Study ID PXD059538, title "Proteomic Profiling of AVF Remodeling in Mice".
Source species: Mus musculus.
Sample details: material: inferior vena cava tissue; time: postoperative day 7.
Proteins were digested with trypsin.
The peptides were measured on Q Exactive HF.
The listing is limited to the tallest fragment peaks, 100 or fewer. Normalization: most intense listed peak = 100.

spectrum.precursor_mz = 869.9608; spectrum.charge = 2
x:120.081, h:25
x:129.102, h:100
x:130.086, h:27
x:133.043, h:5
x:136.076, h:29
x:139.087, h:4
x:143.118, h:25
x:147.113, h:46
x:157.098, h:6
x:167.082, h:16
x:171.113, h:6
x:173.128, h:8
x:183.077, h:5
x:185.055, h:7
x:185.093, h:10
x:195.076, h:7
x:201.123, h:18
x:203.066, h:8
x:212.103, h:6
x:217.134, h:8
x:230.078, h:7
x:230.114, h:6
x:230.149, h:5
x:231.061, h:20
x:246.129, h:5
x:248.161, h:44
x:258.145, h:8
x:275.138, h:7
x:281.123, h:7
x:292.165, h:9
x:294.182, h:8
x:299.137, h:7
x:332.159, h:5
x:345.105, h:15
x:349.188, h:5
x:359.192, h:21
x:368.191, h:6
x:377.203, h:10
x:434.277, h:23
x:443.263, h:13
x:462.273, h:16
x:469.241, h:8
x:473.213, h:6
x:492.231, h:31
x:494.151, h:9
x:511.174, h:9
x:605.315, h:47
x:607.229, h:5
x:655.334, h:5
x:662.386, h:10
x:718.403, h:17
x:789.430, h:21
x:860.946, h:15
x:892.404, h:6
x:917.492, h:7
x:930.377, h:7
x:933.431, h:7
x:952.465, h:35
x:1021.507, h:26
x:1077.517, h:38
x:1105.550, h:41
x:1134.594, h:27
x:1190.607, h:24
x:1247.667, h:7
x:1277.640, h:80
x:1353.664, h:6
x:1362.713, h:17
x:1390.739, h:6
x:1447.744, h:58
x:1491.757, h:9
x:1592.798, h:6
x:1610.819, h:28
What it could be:
1) KYGISLC[+57.0215]QAILDETK - 90%
Mods: carbamidomethylation on C7
Formula: C76H127N19O25S
Theoretical neutral mass: 1737.8971 Da
Mass error: +5.7 ppm
Matched intensity: 72%
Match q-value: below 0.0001
Protein match: Annexin A1 (Anxa1, P10107)
Protein positions: 318-332
Taxon: Mus musculus
Observed mass: 1737.907 Da
Residues the ladder does not order: none
Peak identities: 129.102 [y1-H2O+], 1277.640 [y11+], 1447.744 [y13+], 605.315 [y5+], 147.113 [y1+], 248.161 [y2+], 1077.517 [y9+], 492.231 [y4+], 136.076 [immonium Y], 1610.819 [y14+], 130.086 [y1-NH3+], 1134.594 [b10+], 1021.507 [b9+], 143.118 [int. GI-CO], 1190.607 [y10+], 434.277 [a4+], 359.192 [y3-H2O+], 789.430 [y7+], 201.123 [int. IS], 1362.713 [b12+], 718.403 [y6+], 462.273 [b4+], 860.946 [precursor-H2O++], 662.386 [b6+], 377.203 [y3+], 1491.757 [b13+], 292.165 [b2+], 173.128 [int. IS-CO], 258.145 [int. GIS], 917.492 [y8+], 275.138 [b2-NH3+], 1247.667 [b11+], 1390.739 [y12+], 1592.798 [b14+], 171.113 [int. GI], 349.188 [b3+], 332.159 [b3-NH3+], 133.043 [immonium C(cam)], 230.149 [y2-H2O+]